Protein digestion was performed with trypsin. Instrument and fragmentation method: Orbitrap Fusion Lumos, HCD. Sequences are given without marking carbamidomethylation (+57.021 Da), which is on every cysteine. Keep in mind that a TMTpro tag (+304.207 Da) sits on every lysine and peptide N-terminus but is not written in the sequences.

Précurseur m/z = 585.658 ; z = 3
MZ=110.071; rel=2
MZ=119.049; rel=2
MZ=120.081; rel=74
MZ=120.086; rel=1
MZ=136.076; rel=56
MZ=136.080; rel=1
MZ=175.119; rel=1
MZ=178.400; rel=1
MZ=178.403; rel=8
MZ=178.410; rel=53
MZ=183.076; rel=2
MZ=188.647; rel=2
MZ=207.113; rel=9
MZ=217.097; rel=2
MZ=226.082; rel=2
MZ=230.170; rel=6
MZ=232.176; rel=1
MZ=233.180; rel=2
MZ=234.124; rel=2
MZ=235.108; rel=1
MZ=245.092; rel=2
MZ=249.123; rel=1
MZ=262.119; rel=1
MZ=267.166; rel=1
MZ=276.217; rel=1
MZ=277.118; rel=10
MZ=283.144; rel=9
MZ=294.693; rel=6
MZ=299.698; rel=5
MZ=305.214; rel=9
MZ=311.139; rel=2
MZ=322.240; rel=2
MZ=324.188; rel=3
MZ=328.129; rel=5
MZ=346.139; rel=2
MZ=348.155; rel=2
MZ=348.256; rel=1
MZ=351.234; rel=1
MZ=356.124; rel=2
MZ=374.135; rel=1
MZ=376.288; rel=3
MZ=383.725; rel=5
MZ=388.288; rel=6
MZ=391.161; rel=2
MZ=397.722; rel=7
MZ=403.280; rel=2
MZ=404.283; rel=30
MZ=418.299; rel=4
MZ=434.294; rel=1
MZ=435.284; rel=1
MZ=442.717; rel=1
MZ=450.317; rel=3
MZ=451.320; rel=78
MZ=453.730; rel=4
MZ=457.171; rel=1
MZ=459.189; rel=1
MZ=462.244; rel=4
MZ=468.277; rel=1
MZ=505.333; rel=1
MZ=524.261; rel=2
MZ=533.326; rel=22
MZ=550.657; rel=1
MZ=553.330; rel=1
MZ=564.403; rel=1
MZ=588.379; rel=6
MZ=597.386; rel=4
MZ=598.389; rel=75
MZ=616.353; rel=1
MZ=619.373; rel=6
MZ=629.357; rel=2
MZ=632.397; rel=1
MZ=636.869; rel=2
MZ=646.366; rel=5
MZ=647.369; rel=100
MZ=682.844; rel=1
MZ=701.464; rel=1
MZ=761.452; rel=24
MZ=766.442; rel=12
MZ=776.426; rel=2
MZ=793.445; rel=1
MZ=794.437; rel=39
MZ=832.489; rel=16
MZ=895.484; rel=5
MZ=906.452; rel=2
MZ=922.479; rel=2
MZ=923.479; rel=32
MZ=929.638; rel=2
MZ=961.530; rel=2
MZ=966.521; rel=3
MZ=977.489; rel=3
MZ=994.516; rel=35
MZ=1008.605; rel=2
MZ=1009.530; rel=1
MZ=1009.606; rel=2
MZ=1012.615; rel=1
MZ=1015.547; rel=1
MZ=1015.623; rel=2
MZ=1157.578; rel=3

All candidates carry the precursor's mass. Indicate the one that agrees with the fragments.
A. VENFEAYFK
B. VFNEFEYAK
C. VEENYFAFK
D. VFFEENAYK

Answer: A

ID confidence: very strong
Ions assigned: 120.08 Imm-F; 136.08 Imm-Y; 207.11 int(AY-CO); 234.12 int(NF-CO); 235.11 int(AY); 249.12 int(FE-CO); 262.12 int(NF); 277.12 int(FE); 283.14 int(YF-CO); 299.70 y2++; 305.21 tag ion; 311.14 int(YF); 348.16 int(FEA); 376.29 a1; 391.16 int(ENF); 404.28 b1; 434.29 y1-NH3; 451.32 y1; 505.33 a2; 533.33 b2; 598.39 y2; 619.37 a3; 629.36 b3-H2O; 647.37 b3; 761.45 y3; 766.44 a4; 776.43 b4-H2O; 794.44 b4; 832.49 y4; 895.48 a5; 906.45 b5-NH3; 923.48 b5; 961.53 y5; 966.52 a6; 977.49 b6-NH3; 994.52 b6; 1157.58 b7